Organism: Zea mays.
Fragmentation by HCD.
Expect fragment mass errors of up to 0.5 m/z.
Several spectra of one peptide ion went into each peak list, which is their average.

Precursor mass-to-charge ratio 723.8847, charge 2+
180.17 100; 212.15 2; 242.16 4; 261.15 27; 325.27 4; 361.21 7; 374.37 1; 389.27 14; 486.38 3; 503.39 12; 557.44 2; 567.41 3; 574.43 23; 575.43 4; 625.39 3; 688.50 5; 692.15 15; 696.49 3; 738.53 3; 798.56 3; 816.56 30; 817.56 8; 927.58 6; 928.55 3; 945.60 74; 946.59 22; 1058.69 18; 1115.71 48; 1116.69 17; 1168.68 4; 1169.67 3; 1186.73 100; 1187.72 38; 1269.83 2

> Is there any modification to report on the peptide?
Yes. Mods: oxidation on M2.

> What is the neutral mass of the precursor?
Computed: 1445.755 Da. Method: (m/z − 1.00728) × 2.

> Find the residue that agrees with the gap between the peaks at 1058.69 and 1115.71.
Gap 57.02: glycine (G), residue mass 57.02.

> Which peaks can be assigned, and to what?
503.39 → y4
574.43 → y5
816.56 → y7
945.60 → y8
1058.69 → y9
1115.71 → y10
1186.73 → y11
261.15 → b2
389.27 → b4
486.38 → y4-NH3
557.44 → y5-NH3
798.56 → y7-H2O
927.58 → y8-H2O
1168.68 → y11-H2O
361.21 → a4
575.43 → y5+i
817.56 → y7+i
946.59 → y8+i
1116.69 → y10+i
1187.72 → y11+i

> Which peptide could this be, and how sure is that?
LM(+15.99)AGIEELAQSLR (almost certain)

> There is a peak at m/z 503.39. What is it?
Ion y4 is the peak at m/z 503.39: the last 4 residues (QSLR), charge 1+.